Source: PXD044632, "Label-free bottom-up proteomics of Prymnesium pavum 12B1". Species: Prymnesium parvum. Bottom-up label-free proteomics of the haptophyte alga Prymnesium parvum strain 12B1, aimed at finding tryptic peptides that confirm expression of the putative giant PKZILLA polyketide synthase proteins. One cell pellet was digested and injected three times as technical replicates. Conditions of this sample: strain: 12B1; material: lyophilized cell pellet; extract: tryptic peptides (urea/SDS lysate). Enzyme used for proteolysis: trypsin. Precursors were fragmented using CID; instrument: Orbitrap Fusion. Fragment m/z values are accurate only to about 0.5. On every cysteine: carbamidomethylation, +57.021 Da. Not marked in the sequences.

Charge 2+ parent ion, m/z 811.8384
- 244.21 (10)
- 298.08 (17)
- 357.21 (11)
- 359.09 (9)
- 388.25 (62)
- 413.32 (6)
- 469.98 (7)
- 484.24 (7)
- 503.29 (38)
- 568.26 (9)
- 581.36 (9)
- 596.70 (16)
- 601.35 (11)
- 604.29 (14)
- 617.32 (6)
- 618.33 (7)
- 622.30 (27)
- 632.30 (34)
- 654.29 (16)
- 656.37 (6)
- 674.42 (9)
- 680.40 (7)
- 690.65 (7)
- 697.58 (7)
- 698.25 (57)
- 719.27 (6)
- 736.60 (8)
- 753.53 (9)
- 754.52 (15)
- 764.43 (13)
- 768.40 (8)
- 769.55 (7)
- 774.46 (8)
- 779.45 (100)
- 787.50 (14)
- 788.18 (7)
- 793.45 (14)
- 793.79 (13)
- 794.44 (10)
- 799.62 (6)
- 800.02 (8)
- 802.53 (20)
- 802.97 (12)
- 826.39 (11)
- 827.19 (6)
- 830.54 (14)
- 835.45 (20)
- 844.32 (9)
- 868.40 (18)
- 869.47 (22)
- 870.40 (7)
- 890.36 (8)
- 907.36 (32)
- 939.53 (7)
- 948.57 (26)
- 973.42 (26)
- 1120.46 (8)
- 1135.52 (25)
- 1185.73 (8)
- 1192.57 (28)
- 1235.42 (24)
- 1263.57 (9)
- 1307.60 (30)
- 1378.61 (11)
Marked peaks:
* 388.25 = y4
* 503.29 = y5 +D
* 632.30 = y6 +E
* 779.45 = y7 +F
* 907.36 = y8 +Q
* 1135.52 = y10 +PM
* 1192.57 = y11 +G
* 596.70 = y11^2
* 1307.60 = y12 +D
* 654.29 = y12^2
* 844.32 = b7
* 1120.46 = b9 +FE
* 1235.42 = b10 +D
* 890.36 = y8-NH3
* 298.08 = b2-H2O
* 413.32 = b3-H2O
* 698.25 = b6-H2O
* 826.39 = b7-H2O
* 973.42 = b8-H2O
* 568.26 = y10^2 or b5-NH3
* 802.97 = p-H2O^2
Possible identities:
1. EWDGPMQFEDPSGK | near certain
Modified residues: none | Formula: C71H99N17O25S | Mass error: -5.9 ppm | Share of listed intensity explained: 55% | Cleavages seen: 8 of 13 | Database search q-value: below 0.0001 | Measured neutral mass: 1621.662 Da | Order not fixed by the main ion series: E1-W2, P5-M6, P11-K14